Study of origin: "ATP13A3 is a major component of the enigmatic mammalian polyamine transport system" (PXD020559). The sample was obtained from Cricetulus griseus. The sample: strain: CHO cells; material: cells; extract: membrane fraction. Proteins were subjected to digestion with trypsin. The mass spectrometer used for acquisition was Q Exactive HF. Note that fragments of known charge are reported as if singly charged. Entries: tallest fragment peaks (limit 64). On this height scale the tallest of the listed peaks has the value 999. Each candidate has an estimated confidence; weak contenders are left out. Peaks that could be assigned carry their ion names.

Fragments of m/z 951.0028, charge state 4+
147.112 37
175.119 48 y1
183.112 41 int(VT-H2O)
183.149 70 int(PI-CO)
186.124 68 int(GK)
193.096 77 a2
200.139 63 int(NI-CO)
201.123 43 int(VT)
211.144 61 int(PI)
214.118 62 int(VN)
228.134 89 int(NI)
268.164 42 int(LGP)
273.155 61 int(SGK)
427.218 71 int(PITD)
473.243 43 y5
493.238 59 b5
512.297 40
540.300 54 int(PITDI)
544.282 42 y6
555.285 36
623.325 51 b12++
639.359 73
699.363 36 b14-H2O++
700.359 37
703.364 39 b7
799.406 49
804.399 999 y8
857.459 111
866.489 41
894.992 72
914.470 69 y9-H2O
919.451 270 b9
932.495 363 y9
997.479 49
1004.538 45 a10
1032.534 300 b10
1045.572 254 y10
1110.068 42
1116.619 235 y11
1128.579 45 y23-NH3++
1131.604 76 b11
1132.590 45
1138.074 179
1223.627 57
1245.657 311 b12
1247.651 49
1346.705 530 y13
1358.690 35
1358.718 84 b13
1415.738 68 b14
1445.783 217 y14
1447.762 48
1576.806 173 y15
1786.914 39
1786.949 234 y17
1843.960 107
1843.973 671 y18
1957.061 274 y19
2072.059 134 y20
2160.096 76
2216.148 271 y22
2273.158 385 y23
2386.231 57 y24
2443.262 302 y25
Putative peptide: GYSGKPITDIVNIGIGGSDLGPLMVTEALKPYASGGPR
Estimated confidence: high
PTMs: none
Formula: C169H274N44O53S
Calculated monoisotopic mass: 3799.9819 Da
Precursor error: +0.1 ppm
Backbone bonds with an ion: 24 of 37
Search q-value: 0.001
Stretches of unproven order: G1-K5, P6-I7, T8-D9, G17-S18, P22-L23, T26-E27, P31-Y32, S34-P37